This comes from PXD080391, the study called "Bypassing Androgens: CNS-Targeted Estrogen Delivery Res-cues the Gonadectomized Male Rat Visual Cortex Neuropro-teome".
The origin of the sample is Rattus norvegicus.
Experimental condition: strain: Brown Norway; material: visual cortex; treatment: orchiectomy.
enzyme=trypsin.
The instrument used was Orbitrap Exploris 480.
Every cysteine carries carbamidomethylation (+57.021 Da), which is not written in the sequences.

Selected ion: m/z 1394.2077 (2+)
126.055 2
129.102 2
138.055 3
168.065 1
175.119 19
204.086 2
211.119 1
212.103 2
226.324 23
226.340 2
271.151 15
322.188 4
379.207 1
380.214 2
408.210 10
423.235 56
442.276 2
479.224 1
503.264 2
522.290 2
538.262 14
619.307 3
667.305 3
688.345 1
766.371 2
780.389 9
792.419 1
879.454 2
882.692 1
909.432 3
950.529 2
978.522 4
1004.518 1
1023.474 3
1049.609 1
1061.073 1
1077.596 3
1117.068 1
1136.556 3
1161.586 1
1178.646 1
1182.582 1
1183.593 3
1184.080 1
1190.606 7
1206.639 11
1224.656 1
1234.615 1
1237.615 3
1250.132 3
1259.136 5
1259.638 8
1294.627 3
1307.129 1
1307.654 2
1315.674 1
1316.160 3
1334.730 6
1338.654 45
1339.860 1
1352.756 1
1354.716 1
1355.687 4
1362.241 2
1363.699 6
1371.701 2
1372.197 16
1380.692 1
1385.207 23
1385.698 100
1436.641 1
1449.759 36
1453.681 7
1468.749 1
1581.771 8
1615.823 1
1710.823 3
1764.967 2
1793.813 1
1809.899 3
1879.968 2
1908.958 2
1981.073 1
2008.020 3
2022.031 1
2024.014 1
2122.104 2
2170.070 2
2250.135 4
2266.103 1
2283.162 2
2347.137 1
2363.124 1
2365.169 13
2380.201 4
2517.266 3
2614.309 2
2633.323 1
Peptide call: NRHPNFLVVEKDTTINEIEDTFR
Match probability: 0.99
Precursor error: +0.7 ppm
Bond coverage: 21 of 22
Observed mass: 2786.401 Da
Peak identities:
| m/z | ion |
|---|---|
| 175.119 | y(1) |
| 212.103 | PN internal |
| 271.151 | b(2) |
| 322.188 | y(2) |
| 380.214 | a(3) |
| 408.210 | b(3) |
| 423.235 | y(3) |
| 538.262 | y(4) |
| 619.307 | b(5) |
| 667.305 | y(5) |
| 766.371 | b(6) |
| 780.389 | y(6) |
| 879.454 | b(7) |
| 909.432 | y(7) |
| 950.529 | a(8) |
| 978.522 | b(8) |
| 1004.518 | b(17)++ |
| 1023.474 | y(8) |
| 1077.596 | b(9) |
| 1117.068 | b(19)-NH3++ |
| 1136.556 | y(9) |
| 1178.646 | a(10) |
| 1190.606 | y(20)++ |
| 1206.639 | b(10) |
| 1237.615 | y(10) |
| 1250.132 | y(21)-H2O++ |
| 1259.136 | y(21)++ |
| 1259.638 | y(21)++ 13C |
| 1334.730 | b(11) |
| 1338.654 | y(11) |
| 1385.207 | p-H2O++ |
| 1385.698 | p-NH3++ |
| 1436.641 | y(12)-NH3 |
| 1449.759 | b(12) |
| 1453.681 | y(12) |
| 1581.771 | y(13) |
| 1710.823 | y(14) |
| 1809.899 | y(15) |
| 1908.958 | y(16) |
| 2008.020 | b(17) |
| 2022.031 | y(17) |
| 2250.135 | b(19) |
| 2266.103 | y(19)-NH3 |
| 2283.162 | y(19) |
| 2365.169 | b(20) |
| 2380.201 | y(20) |
| 2517.266 | y(21) |